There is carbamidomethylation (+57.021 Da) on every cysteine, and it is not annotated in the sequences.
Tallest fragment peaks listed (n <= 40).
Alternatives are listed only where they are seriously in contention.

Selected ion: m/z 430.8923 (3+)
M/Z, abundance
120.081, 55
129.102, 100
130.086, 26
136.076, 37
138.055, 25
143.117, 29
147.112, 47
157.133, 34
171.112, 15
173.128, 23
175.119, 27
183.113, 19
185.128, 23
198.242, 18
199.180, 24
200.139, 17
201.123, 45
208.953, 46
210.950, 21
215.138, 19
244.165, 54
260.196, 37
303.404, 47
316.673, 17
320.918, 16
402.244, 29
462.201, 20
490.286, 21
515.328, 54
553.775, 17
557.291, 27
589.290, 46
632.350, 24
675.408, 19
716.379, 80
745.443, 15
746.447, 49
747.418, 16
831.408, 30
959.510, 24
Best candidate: IAM[Oxidation]KDPETELK
Est. probability: 0.99
Molecular formula: C55H95N13O20S; Calculated monoisotopic mass: 1289.6537 Da; Intensity explained: 41%; Order not fixed by the main ion series: P6-E7, T8-E9
Explained peaks: 129.102 is y1-H2O, 716.379 is y6, 147.112 is y1, 589.290 is y10++, 260.196 is y2, 157.133 is a2, 831.408 is y7, 557.291 is y10-CH4SO++, 130.086 is y1-NH3, 959.510 is y8, 185.128 is b2, 490.286 is y4, 462.201 is int AM[Oxidation]KD, 553.775 is y9++

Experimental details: Proteolytic enzyme: trypsin. Method used for fragmentation: HCD.